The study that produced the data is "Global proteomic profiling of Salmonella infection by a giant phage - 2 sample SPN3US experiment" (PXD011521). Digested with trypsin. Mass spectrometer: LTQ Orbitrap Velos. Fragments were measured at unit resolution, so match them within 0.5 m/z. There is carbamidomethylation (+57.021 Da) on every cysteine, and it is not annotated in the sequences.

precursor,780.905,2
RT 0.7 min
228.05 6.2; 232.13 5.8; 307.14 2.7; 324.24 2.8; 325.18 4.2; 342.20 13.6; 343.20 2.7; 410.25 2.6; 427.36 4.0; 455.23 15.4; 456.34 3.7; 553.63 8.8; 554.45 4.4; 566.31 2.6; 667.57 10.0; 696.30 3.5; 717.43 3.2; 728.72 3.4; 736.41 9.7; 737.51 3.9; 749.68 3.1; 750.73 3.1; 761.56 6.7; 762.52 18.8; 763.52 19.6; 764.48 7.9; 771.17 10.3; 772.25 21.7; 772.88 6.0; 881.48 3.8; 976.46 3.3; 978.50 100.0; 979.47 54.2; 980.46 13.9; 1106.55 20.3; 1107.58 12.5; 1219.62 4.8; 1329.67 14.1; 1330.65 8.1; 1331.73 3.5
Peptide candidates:
1) NLNIKPGQTTFDGR (99%)
Calculated monoisotopic mass: 1559.8056 Da; Cleavages seen: 7 of 13; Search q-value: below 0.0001; Residues whose order the peaks leave open: N1-L2, G7-Q8, T9-D12, G13-R14
Peak assignments: b2 (228.05); y2 (232.13); b3-H2O (324.24); b3-NH3 (325.18); b3 (342.20); a4 (427.36); b4 (455.23); b4 13C (456.34); y10 2+ (553.63); b5-NH3 (566.31); y12 2+ (667.57); y6 (696.30); y8 (881.48); y9 (978.50); y9 13C (979.47); y10 (1106.55); y10 13C (1107.58); y11 (1219.62); b12 (1329.67); b12 13C (1330.65)